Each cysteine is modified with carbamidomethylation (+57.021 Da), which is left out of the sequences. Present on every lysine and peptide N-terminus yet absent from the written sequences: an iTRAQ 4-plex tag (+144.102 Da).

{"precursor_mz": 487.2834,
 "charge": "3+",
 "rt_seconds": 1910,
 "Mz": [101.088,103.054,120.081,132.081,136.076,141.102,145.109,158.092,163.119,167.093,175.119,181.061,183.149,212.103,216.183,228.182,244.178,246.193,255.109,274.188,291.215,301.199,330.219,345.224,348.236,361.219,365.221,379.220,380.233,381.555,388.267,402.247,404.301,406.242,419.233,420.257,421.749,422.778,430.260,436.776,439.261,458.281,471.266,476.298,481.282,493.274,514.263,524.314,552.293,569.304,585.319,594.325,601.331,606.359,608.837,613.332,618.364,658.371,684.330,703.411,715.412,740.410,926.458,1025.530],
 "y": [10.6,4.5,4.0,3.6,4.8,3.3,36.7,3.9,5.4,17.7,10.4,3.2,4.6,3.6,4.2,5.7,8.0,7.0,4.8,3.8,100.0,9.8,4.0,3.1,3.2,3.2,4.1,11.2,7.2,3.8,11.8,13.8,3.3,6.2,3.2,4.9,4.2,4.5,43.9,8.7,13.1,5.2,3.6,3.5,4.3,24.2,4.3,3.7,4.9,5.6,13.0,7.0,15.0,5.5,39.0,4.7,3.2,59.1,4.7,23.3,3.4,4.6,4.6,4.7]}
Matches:
* VLEDRPLSDK - very high
PTMs: only the fixed ones
Formula: C58[13C]6H110N16[15N]2O20
Calculated monoisotopic mass: 1458.8286 Da
Explained intensity: 54%
Backbone bonds with an ion: 8 of 9
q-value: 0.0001
Protein match: Integrin beta-3 (ITGB3, P05106)
Protein's organism: Homo sapiens
Neutral mass: 1458.828 Da
Peak identities:
ion	m/z
y1	291.215
y6²⁺	430.260
y9²⁺	608.837
cleaved tag	145.109
y3	493.274
y5	703.411
b4	601.331
b9²⁺	585.319
b5²⁺	379.220
b1	244.178
y2	406.242
y4	606.359
y8²⁺	552.293
b5-NH3	740.410
prec-H2O³⁺	481.282
int. LEDR	514.263
a1	216.183
y6-NH3²⁺	421.749
y1-NH3	274.188
b6-NH3²⁺	419.233

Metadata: The sample under study is from Homo sapiens. Sample conditions: material: brain vessel tissue; groups in itraq mix: control and three intracranial aneurysm subgroups (pooled). Cleavage enzyme: trypsin. Setup: LTQ Orbitrap, HCD.